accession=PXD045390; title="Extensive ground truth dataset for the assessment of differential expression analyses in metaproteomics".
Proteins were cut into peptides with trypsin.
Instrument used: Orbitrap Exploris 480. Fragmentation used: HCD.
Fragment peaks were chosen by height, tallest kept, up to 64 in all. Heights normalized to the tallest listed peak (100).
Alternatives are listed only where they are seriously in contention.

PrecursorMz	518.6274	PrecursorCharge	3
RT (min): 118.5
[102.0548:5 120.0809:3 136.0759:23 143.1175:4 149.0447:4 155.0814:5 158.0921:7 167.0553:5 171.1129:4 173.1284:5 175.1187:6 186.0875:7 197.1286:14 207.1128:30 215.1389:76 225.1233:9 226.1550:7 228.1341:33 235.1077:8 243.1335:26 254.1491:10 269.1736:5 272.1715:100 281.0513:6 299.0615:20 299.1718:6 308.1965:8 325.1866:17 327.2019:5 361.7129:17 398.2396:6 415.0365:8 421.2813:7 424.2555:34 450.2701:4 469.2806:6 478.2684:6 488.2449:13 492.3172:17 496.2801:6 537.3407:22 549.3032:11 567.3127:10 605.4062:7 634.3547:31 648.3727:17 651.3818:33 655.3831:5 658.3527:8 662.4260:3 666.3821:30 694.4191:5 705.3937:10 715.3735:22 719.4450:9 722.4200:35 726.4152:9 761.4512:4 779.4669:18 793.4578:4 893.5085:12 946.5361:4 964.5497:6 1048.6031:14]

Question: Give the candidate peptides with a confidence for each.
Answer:
1) AYPPILALGGLTDPR	almost certain

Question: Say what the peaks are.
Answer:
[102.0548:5 [?] 120.0809:3 [?] 136.0759:23 [Y immonium] 143.1175:4 [?] 149.0447:4 [?] 155.0814:5 [?] 158.0921:7 [y1-NH3] 167.0553:5 [?] 171.1129:4 [?] 173.1284:5 [?] 175.1187:6 [y1] 186.0875:7 [?] 197.1286:14 [?] 207.1128:30 [a2] 215.1389:76 [?] 225.1233:9 [?] 226.1550:7 [?] 228.1341:33 [int(LGG)] 235.1077:8 [b2] 243.1335:26 [?] 254.1491:10 [?] 269.1736:5 [?] 272.1715:100 [y2] 281.0513:6 [?] 299.0615:20 [?] 299.1718:6 [int(ALGG)] 308.1965:8 [int(PPI)] 325.1866:17 [?] 327.2019:5 [?] 361.7129:17 [?] 398.2396:6 [?] 415.0365:8 [?] 421.2813:7 [int(PPIL)] 424.2555:34 [?] 450.2701:4 [?] 469.2806:6 [?] 478.2684:6 [?] 488.2449:13 [y4] 492.3172:17 [int(PPILA)] 496.2801:6 [?] 537.3407:22 [?] 549.3032:11 [?] 567.3127:10 [?] 605.4062:7 [int(PPILAL)] 634.3547:31 [?] 648.3727:17 [?] 651.3818:33 [y13-H2O++] 655.3831:5 [b6] 658.3527:8 [y6] 662.4260:3 [?] 666.3821:30 [?] 694.4191:5 [?] 705.3937:10 [?] 715.3735:22 [y7] 719.4450:9 [?] 722.4200:35 [?] 726.4152:9 [b7] 761.4512:4 [?] 779.4669:18 [?] 793.4578:4 [?] 893.5085:12 [?] 946.5361:4 [?] 964.5497:6 [?] 1048.6031:14 [?]]

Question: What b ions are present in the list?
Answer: b2, b6 and b7.

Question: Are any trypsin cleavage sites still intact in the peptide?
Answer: Missed cleavages: none.

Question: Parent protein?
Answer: Protease II (ptrB, Q1MJK3, Rhizobium johnstonii), residues 628 to 642 (other genes whose proteins hold it: 13).

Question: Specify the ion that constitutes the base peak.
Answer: m/z: 272.1715 | Ion: y2 | Description: the last 2 residues (PR), charge 1+